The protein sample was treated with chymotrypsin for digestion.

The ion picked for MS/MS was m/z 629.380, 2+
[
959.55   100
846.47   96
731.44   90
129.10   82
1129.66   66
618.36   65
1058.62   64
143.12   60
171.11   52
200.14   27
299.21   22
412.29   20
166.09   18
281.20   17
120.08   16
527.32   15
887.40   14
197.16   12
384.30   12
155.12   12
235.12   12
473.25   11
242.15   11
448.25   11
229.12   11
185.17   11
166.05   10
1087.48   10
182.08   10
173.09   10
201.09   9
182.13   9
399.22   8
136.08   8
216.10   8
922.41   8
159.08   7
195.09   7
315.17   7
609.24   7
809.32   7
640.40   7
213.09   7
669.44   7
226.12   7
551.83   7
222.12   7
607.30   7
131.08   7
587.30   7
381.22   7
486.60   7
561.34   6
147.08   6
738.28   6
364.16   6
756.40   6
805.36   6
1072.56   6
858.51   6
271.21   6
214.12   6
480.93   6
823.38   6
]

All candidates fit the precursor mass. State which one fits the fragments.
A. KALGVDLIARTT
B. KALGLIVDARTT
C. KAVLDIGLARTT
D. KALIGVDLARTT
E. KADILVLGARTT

Choose C, KAVLDIGLARTT.

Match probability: 99%
Ion assignments:
y9 959.55
y8 846.47
y7 731.44
y11 1129.66
y6 618.36
y10 1058.62
internal-AV-CO 143.12
internal-AV 171.11
b2 200.14
b3 299.21
b4 412.29
b3-H2O 281.20
b5 527.32
a4 384.30
internal-GLA 242.15
y4 448.25
internal-LD 229.12
b2-H2O 182.13
internal-AVLD 399.22
b6 640.40
y5 561.34
a3 271.21